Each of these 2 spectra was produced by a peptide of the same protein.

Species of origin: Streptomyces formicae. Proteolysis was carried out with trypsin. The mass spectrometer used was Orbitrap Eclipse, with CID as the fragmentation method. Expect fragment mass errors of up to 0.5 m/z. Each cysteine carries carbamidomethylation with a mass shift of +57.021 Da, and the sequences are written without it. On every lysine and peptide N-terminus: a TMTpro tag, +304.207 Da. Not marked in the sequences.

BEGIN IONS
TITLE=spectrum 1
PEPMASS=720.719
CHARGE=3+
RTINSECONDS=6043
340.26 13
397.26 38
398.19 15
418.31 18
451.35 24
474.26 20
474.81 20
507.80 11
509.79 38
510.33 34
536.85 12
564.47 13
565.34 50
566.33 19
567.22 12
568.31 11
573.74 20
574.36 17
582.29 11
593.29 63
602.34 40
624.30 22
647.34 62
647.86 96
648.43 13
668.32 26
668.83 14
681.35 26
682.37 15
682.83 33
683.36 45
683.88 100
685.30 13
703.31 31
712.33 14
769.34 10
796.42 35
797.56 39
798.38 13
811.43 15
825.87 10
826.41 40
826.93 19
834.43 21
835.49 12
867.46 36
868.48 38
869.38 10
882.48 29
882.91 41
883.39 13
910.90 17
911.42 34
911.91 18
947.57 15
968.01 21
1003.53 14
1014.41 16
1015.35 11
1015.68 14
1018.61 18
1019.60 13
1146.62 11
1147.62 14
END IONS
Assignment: LFPGDIAQFADGGGLGLAH (confidence 99%)
Annotated peaks:
647.86	b9(2+)
565.34	b2
683.36	b10(2+)
882.91	b15(2+)
826.41	b14(2+)
797.56	b13(2+)
397.26	y4
867.46	y10
796.42	y9
911.42	b16(2+)
510.33	y5
681.35	y8
624.30	y7
834.43	b5
968.01	b17(2+)
566.33	b2 isotope
418.31	b1
1018.61	b7
1014.41	y11
682.37	y8 isotope
947.57	b6
1003.53	b18(2+)
340.26	y3
1019.60	b7 isotope
835.49	b5 isotope
1146.62	b8
1015.35	y11 isotope
507.80	y11(2+)

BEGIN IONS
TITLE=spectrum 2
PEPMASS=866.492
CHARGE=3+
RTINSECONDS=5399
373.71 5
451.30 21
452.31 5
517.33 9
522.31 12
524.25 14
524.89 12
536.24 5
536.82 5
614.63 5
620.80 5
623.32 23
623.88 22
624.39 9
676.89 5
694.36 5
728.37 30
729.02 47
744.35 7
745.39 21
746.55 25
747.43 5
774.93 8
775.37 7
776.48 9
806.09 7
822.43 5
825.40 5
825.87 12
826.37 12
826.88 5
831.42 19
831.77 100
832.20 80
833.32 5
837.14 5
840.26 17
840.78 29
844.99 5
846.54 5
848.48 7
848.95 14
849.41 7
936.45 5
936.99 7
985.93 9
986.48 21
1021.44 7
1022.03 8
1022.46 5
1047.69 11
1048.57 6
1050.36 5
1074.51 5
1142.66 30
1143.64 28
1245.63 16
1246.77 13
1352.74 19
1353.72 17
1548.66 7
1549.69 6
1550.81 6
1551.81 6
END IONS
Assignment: LVPIGDDGAPLPTPQQGWK (confidence 99%)
Annotated peaks:
728.37	y10(2+)
1142.66	b9
623.32	y8(2+)
986.48	a7
451.30	y1
1352.74	b11
1353.72	b11 isotope
1245.63	y8
524.25	y6(2+)
1246.77	y8 isotope
1047.69	y6
517.33	b2
1048.57	y6 isotope
676.89	b11(2+)
694.36	y3
452.31	y1 isotope
822.43	y4

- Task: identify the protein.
  non-specific serine/threonine protein kinase (KY5_2389c, A0A291Q7F2).

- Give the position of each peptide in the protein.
  LVPIGDDGAPLPTPQQGWK (56-74), LFPGDIAQFADGGGLGLAH (561-579).

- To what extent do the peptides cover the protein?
  38 of 910 residues, which is 4%.